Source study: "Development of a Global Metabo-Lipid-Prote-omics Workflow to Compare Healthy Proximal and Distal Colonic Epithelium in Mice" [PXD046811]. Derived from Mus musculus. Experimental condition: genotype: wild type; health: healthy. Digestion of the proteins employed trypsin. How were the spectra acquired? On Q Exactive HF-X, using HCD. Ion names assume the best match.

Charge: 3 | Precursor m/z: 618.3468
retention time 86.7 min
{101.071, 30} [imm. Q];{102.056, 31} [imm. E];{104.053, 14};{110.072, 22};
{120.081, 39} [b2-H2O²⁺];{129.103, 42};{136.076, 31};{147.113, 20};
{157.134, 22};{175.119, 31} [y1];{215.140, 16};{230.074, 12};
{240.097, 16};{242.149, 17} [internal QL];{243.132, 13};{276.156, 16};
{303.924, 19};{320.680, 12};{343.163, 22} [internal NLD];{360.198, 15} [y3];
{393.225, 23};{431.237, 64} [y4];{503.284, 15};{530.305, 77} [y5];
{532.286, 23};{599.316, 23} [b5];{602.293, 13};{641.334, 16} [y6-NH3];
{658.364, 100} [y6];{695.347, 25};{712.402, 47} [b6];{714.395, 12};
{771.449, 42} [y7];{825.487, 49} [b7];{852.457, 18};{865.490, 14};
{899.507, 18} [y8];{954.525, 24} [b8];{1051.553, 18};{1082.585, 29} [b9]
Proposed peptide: KQNLDLLEQLQVANAR (0.99)
Mods: none; Bond coverage: 10 of 15; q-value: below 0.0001; Protein: TBC1 domain family member 1 (Tbc1d1, Q60949); Residues: 1179-1194; Protein's organism: Mus musculus; Neutral mass: 1852.019 Da